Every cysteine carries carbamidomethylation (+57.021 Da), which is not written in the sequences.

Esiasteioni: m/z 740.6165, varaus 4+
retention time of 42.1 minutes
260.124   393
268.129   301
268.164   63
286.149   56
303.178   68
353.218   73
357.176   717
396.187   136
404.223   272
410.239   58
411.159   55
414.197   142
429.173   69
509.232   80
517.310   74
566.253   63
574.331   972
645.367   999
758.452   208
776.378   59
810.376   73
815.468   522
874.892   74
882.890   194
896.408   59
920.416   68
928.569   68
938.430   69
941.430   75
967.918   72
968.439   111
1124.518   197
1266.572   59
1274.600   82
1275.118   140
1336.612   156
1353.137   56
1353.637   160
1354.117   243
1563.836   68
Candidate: GDAGQP(ox)GEKGSP(ox)GAQGPP(ox)GAP(ox)GPLGIAGITGAR, 30%
Precursor neutral mass: 2958.437 Da
Explained peaks:
ion	m/z
y7	645.367
y6	574.331
y9	815.468
internal GPP(ox)	268.129
y4	404.223
y8	758.452
b20^2	882.890
internal QGPP(ox)	396.187
internal PP(ox)GAP(ox)G	509.232
y5	517.310
b22^2	967.918
b5	429.173
y10	928.569
y3	303.178
internal GPL	268.164
y3-17	286.149
b5-18	411.159

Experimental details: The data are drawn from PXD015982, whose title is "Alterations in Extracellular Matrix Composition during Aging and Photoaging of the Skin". The sample was prepared from Homo sapiens. Sample conditions: material: skin, forearm (sun-exposed); extract: insoluble ECM fraction (CNBr digest). Cleavage enzyme: trypsin. Acquisition details: instrument LTQ Orbitrap Velos, fragmentation HCD.